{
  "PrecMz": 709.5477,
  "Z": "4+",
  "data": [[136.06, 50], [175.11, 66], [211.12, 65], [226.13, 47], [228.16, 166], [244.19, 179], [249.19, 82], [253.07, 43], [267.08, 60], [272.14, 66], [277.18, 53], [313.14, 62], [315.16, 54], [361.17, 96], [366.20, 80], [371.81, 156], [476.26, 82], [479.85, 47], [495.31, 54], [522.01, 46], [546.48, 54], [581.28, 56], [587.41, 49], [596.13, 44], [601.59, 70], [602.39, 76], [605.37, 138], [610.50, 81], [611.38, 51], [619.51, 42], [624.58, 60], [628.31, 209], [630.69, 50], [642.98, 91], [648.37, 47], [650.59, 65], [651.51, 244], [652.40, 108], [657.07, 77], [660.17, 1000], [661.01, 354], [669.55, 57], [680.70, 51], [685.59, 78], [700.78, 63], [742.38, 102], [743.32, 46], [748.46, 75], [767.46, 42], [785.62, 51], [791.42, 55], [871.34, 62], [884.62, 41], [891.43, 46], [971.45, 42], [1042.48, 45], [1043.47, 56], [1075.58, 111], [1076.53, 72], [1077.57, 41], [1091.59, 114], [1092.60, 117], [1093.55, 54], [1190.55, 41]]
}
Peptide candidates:
1. LDHELS[+79.9663]LDRESEAGTGSSEHEDGER (unlikely)
2. LDHELSLDRESEAGTGS[+79.9663]SEHEDGER (unlikely)
3. LDHELSLDRESEAGT[+79.9663]GSSEHEDGER (unlikely)
4. LDHELSLDRES[+79.9663]EAGTGSSEHEDGER (unlikely)
Source protein: DmX-like protein 2 (Dmxl2, Q8BPN8)
Residues: 446-470
Interpreted peaks under the best match:
mz,ion
175.11,y1
211.12,b2-H2O
361.17,y3
366.20,b3
371.81,y6(2+)
476.26,y4
479.85,y8(2+)
495.31,b4
602.39,y11(2+)
605.37,y5
742.38,y6
743.32,y6 isotope
871.34,y7
1190.55,b10-H3PO4

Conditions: Origin (species): Mus musculus. The data come from Orbitrap Fusion Lumos. MS2 resolution: low (0.5 m/z tolerance).